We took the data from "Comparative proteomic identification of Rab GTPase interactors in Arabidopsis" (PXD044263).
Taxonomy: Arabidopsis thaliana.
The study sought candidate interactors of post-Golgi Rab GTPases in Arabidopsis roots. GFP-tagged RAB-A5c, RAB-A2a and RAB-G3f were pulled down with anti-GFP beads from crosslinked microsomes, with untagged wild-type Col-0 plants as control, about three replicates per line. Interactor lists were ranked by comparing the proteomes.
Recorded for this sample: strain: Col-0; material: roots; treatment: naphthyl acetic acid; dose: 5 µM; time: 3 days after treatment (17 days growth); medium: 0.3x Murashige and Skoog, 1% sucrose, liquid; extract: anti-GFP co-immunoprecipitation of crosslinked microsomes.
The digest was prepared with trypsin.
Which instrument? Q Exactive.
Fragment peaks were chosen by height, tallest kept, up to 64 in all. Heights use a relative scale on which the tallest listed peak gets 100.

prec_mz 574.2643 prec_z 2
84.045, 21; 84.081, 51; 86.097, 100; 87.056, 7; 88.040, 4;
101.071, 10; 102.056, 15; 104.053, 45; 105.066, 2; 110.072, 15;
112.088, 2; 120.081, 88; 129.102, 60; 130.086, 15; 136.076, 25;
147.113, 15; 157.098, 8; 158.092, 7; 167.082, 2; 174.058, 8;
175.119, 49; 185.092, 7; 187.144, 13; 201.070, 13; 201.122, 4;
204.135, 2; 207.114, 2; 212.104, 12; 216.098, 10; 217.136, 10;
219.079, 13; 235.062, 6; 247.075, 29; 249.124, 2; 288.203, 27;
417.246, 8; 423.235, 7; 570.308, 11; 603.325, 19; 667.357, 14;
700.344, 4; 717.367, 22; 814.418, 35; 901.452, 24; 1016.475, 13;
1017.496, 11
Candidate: MDSPNWELR (0.99)
Formula: C49H74N14O16S
Mass error: +1.1 ppm
Bond coverage: 8 of 8
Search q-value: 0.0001
Observed mass: 1146.514 Da
Order not fixed by the main ion series: none
Assigned peaks:
84.045, 21 [immonium E-H2O]; 84.081, 51 [?]; 86.097, 100 [immonium L/I]; 87.056, 7 [immonium N]; 88.040, 4 [immonium D];
101.071, 10 [?]; 102.056, 15 [immonium E]; 104.053, 45 [immonium M]; 105.066, 2 [?]; 110.072, 15 [?];
112.088, 2 [immonium R-NH3]; 120.081, 88 [?]; 129.102, 60 [?]; 130.086, 15 [?]; 136.076, 25 [?];
147.113, 15 [?]; 157.098, 8 [SP-CO internal]; 158.092, 7 [y1-NH3]; 167.082, 2 [SP-H2O internal]; 174.058, 8 [?];
175.119, 49 [y1]; 185.092, 7 [SP internal]; 187.144, 13 [?]; 201.070, 13 [?]; 201.122, 4 [?];
204.135, 2 [?]; 207.114, 2 [?]; 212.104, 12 [PN internal]; 216.098, 10 [?]; 217.136, 10 [?];
219.079, 13 [a2]; 235.062, 6 [?]; 247.075, 29 [b2]; 249.124, 2 [?]; 288.203, 27 [y2];
417.246, 8 [y3]; 423.235, 7 [?]; 570.308, 11 [?]; 603.325, 19 [y4]; 667.357, 14 [?];
700.344, 4 [y5-NH3]; 717.367, 22 [y5]; 814.418, 35 [y6]; 901.452, 24 [y7]; 1016.475, 13 [y8];
1017.496, 11 [?]